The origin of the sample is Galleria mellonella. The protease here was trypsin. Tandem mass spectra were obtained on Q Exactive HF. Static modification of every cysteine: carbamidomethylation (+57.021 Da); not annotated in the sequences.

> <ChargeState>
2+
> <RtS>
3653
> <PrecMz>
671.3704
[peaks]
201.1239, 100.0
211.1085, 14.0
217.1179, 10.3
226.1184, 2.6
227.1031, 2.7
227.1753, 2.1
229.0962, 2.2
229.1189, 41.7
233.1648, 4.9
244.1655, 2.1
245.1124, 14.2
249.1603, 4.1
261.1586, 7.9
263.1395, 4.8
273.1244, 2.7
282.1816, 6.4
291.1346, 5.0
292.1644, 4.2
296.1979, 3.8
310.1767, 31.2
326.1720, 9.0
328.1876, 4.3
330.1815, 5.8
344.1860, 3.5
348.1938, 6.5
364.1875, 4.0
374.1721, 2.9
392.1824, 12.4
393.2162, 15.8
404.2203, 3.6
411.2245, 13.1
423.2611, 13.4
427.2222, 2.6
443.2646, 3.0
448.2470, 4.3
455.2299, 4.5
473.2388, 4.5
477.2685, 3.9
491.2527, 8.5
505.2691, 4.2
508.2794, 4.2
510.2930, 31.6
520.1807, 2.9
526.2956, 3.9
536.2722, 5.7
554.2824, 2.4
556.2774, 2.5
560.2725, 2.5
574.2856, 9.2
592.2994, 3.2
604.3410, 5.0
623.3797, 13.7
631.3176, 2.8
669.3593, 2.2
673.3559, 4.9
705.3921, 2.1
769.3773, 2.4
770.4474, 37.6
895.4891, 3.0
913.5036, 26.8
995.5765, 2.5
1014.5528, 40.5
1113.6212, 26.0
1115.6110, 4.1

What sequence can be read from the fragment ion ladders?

Precursor neutral mass is 1340.726 Da (m/z 671.3704, charge state 2+).

The y ladder begins at 19.018 (water plus a proton) and is read from the C-terminus:
y2 310.1767: +291.1589 = tentatively K + Y, order unknown
y3 423.2611: +113.0844 = L/I
y4 510.2930: +87.0319 = S
y5 623.3797: +113.0867 = L/I
y6 770.4474: +147.0677 = F
y7 913.5036: +143.0562 = E(+14.02)
y8 1014.5528: +101.0492 = T
y9 1113.6212: +99.0684 = V
MH+ - last y ion: 228.11 = tentatively D + L/I, or E + V, or M + P, order unknown

b ladder as read from the N-terminus, with a proton (1.007) as the base:
b2 229.1189: +228.1116 = tentatively D + L/I, or E + V, or M + P, order unknown
b3 328.1876: +99.0687 = V

These steps get as far as (228.1116 Da)VTE[+14.0157]FLSL(291.1589 Da), leaving the gaps open. L is written for L/I.

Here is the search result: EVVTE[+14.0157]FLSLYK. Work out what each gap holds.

228.1116: EV, 228.111 by calculation
291.1589: YK, 291.158 by calculation
The peptide's calculated mass is 1340.723 Da.

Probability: 90%
Fragment matches: 310.1767 (y2), 423.2611 (y3), 510.2930 (y4), 623.3797 (y5), 770.4474 (y6), 913.5036 (y7), 1014.5528 (y8), 1113.6212 (y9), 229.1189 (b2), 328.1876 (b3), 292.1644 (y2-H2O), 895.4891 (y7-H2O), 448.2470 (y7-H2O^2+), 211.1085 (b2-H2O), 411.2245 (b4-H2O), 554.2824 (b5-H2O), 201.1239 (a2), 217.1179 (TE[+14.0157]-CO internal), 227.1031 (TE[+14.0157]-H2O internal), 233.1648 (FL-CO internal), 245.1124 (TE[+14.0157] internal), 261.1586 (FL internal), 263.1395 (E[+14.0157]F-CO internal), 273.1244 (E[+14.0157]F-H2O internal), 291.1346 (E[+14.0157]F internal), 330.1815 (FLS-H2O internal), 348.1938 (FLS internal), 364.1875 (SLY internal), 374.1721 (TE[+14.0157]F-H2O internal), 392.1824 (TE[+14.0157]F internal), 404.2203 (E[+14.0157]FL internal), 477.2685 (LSLY internal), 491.2527 (VTE[+14.0157]F internal), 505.2691 (TE[+14.0157]FL internal)